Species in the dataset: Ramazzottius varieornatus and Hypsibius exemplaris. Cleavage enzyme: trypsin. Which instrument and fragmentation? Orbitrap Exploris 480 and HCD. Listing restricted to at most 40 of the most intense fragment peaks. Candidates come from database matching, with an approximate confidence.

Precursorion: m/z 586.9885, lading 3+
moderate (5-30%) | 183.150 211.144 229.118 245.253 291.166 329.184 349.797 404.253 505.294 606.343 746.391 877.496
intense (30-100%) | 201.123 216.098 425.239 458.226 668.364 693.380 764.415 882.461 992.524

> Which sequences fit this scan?
  TNLEPLVDIASTTLGSK (0.99)

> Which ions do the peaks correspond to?
mz,ion
183.150,int PL-CO
201.123,int DI-CO
211.144,int PL
216.098,b2
229.118,int DI
291.166,y3
329.184,b3
404.253,y4
425.239,int PLVD
458.226,b4
505.294,y5
606.343,y6
668.364,b6
693.380,y7
746.391,y8-H2O
764.415,y8
877.496,y9
882.461,b8
992.524,y10

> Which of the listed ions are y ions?
y3, y4, y5, y6, y7, y8, y9 and y10.

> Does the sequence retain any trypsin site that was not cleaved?
None present.

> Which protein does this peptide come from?
T-complex protein 1 subunit epsilon (RvY_05096-1, A0A1D1UTY5, Ramazzottius varieornatus), residues 160 to 176.